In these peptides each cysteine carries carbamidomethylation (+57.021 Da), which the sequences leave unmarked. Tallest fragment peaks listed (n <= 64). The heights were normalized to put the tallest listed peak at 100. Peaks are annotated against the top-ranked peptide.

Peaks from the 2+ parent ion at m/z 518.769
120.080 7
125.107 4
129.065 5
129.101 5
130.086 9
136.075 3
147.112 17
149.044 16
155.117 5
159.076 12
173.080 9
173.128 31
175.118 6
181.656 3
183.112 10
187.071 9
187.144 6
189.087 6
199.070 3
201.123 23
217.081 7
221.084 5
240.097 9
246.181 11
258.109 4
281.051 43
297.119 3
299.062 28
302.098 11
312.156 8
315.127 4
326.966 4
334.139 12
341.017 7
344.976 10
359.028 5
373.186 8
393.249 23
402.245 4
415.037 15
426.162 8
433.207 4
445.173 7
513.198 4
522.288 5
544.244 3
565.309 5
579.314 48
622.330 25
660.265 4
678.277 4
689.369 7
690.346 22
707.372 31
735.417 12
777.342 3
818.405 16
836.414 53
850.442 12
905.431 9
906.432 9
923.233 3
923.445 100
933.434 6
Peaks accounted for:
* 147.11 = y1+
* 246.18 = y2+
* 393.25 = y3+
* 522.29 = y4+
* 579.31 = y5+
* 707.37 = y6+
* 836.41 = y7+
* 923.45 = y8+
* 201.12 = b2+
* 129.10 = y1-H2O+
* 130.09 = y1-NH3+
* 690.35 = y6-NH3+
* 818.41 = y7-H2O+
* 905.43 = y8-H2O+
* 183.11 = b2-H2O+
* 312.16 = b3-H2O+
* 173.13 = a2+
* 189.09 = internal SE-CO
* 199.07 = internal SE-H2O
* 217.08 = internal SE
* 240.10 = internal EQ-H2O
* 258.11 = internal EQ
* 297.12 = internal EQG-H2O
* 315.13 = internal EQG
* 334.14 = internal GEF
* 433.21 = internal GEFV
* 120.08 = imm(F)
* 906.43 = y8-H2O+ isotope
Candidate peptides: {"LSEQGEFVK": "99%"}
Modified residues: none
Chemical formula: C46H73N11O16
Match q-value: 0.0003
Protein: Translation initiation factor IF-2 (infB, P9WKK1)
Location: 26-34
Measured neutral mass: 1035.523 Da
Likely also present: DADLGYNLR (2+), giving y1+ 175.12, b2+ 187.07, b3+ 302.10, y3+ 402.25, y4+ 565.31, y5+ 622.33, y6+ 735.42, y7+ 850.44

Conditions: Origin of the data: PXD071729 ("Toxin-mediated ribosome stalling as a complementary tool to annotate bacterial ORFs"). Origin (species): Mycobacterium tuberculosis H37Rv. Enzymatic digestion was performed using trypsin. Measured on Orbitrap Eclipse.